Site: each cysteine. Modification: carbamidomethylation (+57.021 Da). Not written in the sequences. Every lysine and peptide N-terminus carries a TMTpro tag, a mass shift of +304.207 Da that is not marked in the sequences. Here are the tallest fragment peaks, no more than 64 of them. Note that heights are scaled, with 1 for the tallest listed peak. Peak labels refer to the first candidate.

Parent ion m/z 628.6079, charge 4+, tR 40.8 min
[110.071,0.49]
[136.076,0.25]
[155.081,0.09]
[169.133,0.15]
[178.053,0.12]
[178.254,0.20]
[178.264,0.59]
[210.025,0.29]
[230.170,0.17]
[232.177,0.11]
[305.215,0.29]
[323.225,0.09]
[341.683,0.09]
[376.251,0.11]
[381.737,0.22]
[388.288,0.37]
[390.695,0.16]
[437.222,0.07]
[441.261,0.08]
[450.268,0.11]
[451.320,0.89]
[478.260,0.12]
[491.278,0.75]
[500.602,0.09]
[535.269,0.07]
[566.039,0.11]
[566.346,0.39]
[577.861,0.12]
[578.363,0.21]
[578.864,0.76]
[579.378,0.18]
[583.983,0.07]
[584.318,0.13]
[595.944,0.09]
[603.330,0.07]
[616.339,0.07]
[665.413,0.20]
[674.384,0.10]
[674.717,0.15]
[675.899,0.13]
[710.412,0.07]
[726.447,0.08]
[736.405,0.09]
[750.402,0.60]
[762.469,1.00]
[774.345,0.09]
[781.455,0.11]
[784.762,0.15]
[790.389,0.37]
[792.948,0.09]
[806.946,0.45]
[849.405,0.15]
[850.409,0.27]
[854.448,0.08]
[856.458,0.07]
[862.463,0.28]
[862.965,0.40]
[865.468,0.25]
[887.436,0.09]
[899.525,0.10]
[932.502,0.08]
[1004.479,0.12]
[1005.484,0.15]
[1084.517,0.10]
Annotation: 110.071 (immonium H), 136.076 (immonium Y), 305.215 (tag ion), 376.251 (b1), 381.737 (y4++), 441.261 (y5-H2O++), 450.268 (y5++), 451.320 (y1), 491.278 (b2), 566.346 (y2), 583.983 (b10+++), 584.318 (b10+++ 13C), 616.339 (b11+++), 665.413 (y3), 674.384 (y12+++), 674.717 (y12+++ 13C), 710.412 (int. YNK), 750.402 (b8++), 762.469 (y4), 790.389 (b5), 806.946 (b9++), 899.525 (y5)
Assignment: ADPSDYNKIHPVDK
Estimated confidence: near certain
Chemical formula: C94[13C]21H182N22[15N]6O33; Calculated mass: 2510.3951 Da; Error: +3.0 ppm; Matched intensity: 49%; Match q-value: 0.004; Source protein: Aconitate hydratase, mitochondrial (Aco2, Q99KI0); Location: 710-723; Protein's organism: Mus musculus; Specificity: one end was not made by the enzyme; Order taken from the database: P3-D5, Y6-K8

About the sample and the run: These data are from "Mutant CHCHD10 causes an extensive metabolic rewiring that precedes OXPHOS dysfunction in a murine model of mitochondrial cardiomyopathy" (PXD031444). The material is from Mus musculus. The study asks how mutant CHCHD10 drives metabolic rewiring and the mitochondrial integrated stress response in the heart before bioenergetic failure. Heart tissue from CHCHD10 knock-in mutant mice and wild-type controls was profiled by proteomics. Sample details: material: heart. The peptides result from digestion with trypsin. Instrument used: Orbitrap Fusion Lumos. Fragmentation used: HCD.